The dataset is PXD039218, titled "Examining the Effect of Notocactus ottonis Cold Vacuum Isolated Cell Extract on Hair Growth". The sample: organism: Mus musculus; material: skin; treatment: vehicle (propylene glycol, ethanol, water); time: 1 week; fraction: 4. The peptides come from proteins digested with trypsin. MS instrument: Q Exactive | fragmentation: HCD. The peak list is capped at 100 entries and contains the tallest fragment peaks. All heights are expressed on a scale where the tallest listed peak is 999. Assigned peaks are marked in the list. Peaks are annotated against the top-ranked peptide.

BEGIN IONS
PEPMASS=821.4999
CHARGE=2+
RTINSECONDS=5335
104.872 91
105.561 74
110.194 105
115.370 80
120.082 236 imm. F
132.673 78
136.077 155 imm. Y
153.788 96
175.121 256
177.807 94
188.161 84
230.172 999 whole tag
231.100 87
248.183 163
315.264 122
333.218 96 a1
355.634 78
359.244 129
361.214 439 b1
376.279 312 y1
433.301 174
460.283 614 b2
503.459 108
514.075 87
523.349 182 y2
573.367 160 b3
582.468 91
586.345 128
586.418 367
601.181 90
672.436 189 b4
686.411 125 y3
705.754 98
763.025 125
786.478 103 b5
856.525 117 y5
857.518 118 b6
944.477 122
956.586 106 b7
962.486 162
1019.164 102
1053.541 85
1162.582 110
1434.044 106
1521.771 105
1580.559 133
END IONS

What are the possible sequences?
* (+229.16)-MVLVNAVYFK(+229.16), high, 99%

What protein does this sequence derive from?
Plasminogen activator inhibitor 2, macrophage (Serpinb2, P12388, Mus musculus), residues 196 to 205 (not unique: other genes encoding it, 2).

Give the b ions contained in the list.
b1, b2, b3, b4, b5, b6 and b7.

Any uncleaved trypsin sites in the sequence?
There are none.